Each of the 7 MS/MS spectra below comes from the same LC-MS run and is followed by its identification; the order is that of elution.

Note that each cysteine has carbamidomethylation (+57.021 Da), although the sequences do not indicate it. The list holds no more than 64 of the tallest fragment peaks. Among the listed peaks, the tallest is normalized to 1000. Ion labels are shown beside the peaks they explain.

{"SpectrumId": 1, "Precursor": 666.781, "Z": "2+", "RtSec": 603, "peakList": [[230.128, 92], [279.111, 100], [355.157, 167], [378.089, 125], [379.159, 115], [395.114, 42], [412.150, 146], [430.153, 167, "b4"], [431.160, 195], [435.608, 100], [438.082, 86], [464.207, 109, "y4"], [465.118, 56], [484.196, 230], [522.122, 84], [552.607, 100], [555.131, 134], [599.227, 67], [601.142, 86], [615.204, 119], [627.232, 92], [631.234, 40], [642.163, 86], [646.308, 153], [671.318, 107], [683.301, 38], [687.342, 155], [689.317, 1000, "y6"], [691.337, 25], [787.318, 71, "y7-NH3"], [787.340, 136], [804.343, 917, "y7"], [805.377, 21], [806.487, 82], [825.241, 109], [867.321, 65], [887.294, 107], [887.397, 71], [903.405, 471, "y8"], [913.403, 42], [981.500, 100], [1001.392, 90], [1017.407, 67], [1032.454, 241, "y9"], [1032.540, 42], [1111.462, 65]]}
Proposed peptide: DGQEVDPQDSSR
Conf.: 90%
Backbone bonds with an ion: 5 of 11
Precursor neutral mass: 1331.547 Da

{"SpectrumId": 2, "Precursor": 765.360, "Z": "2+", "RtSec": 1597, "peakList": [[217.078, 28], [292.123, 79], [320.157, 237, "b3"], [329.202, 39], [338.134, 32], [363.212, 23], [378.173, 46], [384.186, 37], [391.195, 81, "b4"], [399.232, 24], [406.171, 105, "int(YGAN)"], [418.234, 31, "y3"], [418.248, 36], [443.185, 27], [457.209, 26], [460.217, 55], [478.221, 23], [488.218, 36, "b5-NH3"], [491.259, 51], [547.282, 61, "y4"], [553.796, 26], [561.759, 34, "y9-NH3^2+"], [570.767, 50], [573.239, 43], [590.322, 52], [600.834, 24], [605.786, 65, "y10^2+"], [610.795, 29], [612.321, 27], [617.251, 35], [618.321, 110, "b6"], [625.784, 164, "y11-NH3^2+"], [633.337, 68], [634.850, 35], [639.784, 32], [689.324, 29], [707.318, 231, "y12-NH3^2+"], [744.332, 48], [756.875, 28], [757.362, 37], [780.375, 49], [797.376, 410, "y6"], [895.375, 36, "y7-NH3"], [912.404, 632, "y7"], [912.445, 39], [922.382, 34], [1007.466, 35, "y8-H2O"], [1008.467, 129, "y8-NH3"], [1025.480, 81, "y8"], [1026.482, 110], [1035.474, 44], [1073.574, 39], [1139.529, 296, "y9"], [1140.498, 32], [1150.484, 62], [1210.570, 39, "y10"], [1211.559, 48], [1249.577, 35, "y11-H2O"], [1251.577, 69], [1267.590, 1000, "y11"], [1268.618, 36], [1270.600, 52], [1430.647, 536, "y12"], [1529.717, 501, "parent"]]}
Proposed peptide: VYGANIDYSEKDR
Conf.: 99%
Backbone bonds with an ion: 9 of 12
Precursor neutral mass: 1528.705 Da

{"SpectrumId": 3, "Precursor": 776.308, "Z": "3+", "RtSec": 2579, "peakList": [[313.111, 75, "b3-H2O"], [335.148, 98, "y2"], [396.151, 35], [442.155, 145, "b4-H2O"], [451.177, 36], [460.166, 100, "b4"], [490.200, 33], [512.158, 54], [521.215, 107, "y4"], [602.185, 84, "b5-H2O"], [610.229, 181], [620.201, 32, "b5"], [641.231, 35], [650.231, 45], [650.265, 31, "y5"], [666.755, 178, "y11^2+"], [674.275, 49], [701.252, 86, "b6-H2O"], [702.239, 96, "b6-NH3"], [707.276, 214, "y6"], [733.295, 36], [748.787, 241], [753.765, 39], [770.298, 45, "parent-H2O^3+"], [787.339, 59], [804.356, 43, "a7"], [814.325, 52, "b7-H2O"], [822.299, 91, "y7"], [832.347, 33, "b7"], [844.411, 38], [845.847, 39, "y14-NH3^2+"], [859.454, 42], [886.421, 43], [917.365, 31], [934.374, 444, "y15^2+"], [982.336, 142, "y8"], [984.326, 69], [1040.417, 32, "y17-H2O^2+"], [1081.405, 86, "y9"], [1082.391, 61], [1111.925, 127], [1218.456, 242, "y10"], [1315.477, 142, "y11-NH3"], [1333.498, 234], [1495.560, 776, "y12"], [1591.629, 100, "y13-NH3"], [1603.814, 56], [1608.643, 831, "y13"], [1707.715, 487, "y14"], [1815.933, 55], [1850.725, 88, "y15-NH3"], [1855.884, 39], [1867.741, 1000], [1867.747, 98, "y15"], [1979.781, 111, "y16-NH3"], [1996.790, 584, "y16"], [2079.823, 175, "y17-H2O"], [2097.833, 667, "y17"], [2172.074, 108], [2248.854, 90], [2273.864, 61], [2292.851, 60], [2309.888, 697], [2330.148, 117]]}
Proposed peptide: DNTECVLYNHVCDGEADCR
Conf.: 99%
Backbone bonds with an ion: 15 of 18
Precursor neutral mass: 2325.902 Da

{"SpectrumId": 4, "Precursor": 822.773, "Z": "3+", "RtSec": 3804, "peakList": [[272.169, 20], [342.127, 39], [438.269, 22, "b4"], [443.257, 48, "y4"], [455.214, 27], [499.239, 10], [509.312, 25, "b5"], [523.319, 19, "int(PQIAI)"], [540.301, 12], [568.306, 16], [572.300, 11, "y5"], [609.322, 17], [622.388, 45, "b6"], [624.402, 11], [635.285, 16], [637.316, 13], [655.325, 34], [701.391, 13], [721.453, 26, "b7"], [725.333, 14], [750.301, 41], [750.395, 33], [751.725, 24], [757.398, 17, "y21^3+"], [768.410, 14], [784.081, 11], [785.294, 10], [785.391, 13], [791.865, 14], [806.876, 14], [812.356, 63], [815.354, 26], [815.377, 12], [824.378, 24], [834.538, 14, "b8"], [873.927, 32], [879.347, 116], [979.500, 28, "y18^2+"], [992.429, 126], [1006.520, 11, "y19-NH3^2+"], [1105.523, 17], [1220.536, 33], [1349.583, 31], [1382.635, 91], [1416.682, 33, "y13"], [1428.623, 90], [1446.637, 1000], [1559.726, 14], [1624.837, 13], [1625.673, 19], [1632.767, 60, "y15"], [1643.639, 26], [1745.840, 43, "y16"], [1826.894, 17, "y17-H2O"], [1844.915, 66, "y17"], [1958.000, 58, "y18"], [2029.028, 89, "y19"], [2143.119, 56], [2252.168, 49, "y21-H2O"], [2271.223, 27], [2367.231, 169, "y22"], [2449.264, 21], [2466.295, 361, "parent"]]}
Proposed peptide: VPQIAIVITDGQSTDEVKEPAQK
Conf.: 90%
Backbone bonds with an ion: 10 of 22
Precursor neutral mass: 2465.297 Da

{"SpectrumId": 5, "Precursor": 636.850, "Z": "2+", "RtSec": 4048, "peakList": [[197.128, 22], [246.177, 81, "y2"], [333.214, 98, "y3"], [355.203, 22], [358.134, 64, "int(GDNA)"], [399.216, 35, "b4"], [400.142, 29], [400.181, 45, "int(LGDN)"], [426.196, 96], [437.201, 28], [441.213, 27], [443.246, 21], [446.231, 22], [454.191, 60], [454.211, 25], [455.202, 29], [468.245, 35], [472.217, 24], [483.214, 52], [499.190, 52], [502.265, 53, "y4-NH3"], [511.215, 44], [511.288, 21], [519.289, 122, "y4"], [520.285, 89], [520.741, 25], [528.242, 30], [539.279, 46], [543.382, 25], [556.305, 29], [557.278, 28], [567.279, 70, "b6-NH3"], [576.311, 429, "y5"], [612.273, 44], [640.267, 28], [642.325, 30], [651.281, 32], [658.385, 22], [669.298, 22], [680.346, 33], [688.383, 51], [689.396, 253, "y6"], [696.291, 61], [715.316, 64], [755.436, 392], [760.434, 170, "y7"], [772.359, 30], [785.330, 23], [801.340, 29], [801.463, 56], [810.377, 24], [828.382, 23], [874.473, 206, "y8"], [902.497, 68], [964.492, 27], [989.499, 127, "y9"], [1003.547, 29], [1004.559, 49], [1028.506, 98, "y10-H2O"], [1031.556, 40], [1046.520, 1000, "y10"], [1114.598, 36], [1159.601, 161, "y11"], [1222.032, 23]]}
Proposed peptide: LLGDNALGWSVK
Conf.: 99%
Backbone bonds with an ion: 10 of 11
Precursor neutral mass: 1271.685 Da

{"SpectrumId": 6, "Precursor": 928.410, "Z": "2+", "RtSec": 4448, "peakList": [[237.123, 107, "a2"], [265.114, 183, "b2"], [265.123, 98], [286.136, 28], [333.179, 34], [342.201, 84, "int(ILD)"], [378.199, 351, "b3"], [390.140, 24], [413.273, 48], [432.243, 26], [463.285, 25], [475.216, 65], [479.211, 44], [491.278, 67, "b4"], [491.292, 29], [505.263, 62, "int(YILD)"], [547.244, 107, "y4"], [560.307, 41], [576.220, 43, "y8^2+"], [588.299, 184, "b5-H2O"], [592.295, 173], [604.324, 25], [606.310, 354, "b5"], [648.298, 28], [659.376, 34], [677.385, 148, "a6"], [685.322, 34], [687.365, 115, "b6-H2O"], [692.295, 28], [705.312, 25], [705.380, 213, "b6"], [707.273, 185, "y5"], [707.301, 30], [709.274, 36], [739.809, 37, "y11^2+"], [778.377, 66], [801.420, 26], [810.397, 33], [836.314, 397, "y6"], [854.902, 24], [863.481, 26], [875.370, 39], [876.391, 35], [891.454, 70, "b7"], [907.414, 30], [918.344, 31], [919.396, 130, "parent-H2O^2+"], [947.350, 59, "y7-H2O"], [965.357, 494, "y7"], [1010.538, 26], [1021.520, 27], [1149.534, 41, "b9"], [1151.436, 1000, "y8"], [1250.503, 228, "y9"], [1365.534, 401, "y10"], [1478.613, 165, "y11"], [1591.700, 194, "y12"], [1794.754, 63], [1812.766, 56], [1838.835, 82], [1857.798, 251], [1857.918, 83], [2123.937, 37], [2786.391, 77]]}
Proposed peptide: TYILDVWEECDEQR
Conf.: 99%
Backbone bonds with an ion: 9 of 13
Precursor neutral mass: 1854.805 Da

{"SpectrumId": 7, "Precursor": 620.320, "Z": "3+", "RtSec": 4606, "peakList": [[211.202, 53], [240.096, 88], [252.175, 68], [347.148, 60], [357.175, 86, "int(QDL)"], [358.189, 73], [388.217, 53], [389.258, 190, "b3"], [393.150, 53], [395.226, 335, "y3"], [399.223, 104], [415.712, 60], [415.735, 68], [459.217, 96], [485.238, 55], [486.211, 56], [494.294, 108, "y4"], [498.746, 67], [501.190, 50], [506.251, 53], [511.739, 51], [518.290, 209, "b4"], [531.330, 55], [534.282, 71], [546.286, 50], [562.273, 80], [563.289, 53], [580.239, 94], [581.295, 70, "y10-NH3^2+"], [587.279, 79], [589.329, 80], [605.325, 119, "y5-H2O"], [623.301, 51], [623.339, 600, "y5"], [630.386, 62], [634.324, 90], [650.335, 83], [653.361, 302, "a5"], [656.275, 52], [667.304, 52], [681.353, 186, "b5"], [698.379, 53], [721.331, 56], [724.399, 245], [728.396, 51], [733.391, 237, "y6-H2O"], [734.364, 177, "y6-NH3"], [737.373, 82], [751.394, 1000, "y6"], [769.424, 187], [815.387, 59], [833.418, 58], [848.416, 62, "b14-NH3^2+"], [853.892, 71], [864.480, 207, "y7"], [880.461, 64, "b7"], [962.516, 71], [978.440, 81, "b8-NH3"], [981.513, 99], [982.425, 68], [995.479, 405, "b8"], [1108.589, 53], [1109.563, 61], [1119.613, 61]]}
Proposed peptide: FKLEYAQDLQEVFTK
Conf.: 99%
Backbone bonds with an ion: 9 of 14
Precursor neutral mass: 1857.938 Da

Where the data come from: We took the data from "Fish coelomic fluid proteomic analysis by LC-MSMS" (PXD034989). Digested with trypsin. The spectra were recorded on timsTOF Pro.